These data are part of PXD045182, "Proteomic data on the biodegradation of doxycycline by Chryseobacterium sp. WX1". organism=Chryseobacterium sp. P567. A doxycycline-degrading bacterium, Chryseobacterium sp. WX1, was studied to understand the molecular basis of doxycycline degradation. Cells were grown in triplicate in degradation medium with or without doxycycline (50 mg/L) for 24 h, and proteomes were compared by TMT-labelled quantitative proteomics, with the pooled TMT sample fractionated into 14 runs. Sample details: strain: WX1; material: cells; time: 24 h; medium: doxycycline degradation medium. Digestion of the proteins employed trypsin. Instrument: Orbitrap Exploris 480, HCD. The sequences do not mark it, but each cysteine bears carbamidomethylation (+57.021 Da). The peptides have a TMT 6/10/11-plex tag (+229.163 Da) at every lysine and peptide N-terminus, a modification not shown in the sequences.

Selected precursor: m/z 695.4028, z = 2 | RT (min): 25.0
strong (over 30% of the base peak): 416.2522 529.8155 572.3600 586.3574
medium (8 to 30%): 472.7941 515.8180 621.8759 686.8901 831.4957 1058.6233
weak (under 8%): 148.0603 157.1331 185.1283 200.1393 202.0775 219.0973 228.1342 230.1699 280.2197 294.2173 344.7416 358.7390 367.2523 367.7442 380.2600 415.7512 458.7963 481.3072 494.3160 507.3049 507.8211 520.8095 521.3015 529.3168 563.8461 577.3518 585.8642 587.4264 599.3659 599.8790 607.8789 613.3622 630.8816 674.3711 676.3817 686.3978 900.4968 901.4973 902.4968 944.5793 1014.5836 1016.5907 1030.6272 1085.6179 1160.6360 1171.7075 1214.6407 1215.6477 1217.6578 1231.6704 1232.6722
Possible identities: {"KEDINLAE": "99%"}
Mods: only the fixed ones
Molecular formula: C55[13C]8H106N12[15N]2O20
Calculated mass: 1388.7917 Da
Matched intensity: 58%
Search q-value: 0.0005
Measured neutral mass: 1388.791 Da
Peak labels: {"y1": 148.0603, "internal-LA-CO": 157.1331, "internal-LA": 185.1283, "internal-IN-CO": 200.1393, "y2": 219.0973, "internal-IN": 228.1342, "cleaved tag": 230.1699, "b4²⁺": 472.7941, "b5-H2O²⁺": 520.8095, "b5-NH3²⁺": 521.3015, "b5²⁺": 529.8155, "b6-H2O²⁺": 577.3518, "b6²⁺": 586.3574, "b1": 587.4264, "b7-NH3²⁺": 613.3622, "b7²⁺": 621.8759, "precursor-H2O²⁺": 686.3978, "precursor-NH3²⁺": 686.8901, "b3": 831.4957, "b4": 944.5793, "a5": 1030.6272, "b5": 1058.6233, "b6": 1171.7075}